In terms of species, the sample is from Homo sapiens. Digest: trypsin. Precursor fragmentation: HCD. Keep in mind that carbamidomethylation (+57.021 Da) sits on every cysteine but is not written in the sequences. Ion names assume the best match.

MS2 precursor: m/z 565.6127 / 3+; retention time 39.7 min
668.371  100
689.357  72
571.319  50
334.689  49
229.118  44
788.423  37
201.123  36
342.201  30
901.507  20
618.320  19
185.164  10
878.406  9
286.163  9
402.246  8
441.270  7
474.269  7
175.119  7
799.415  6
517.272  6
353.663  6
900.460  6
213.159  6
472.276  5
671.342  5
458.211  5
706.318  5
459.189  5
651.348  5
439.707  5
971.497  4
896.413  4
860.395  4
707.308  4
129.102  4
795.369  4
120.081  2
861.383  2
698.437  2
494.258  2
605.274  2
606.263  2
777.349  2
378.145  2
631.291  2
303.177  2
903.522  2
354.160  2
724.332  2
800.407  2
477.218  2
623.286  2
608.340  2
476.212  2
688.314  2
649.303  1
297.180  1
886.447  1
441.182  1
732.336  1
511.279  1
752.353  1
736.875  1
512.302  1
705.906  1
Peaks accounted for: 175.119 [y1 +R]; 474.269 [y4 +AVE]; 571.319 [y5 +P]; 286.163 [y5++]; 668.371 [y6 +P]; 334.689 [y6++]; 799.415 [y7 +M]; 900.460 [y8 +T]; 971.497 [y9 +A]; 476.212 [b4]; 623.286 [b5 +F]; 724.332 [b6 +T]; 795.369 [b7 +A]; 896.413 [b8 +T]; 651.348 [y6-NH3]; 458.211 [b4-H2O]; 459.189 [b4-NH3]; 605.274 [b5-H2O]; 606.263 [b5-NH3]; 706.318 [b6-H2O]; 707.308 [b6-NH3]; 878.406 [b8-H2O]; 201.123 [int TV]; 229.118 [int VE]; 494.258 [int PPAVE]; 120.081 [immonium F]
ID: QTVM[Oxidation]FTATMPPAVER
Confidence in the match: 99%
Mods: oxidation on M4 | Organism: Homo sapiens | Neutral mass: 1693.816 Da | Order not shown by the fragments: Q1-M4, A12-E14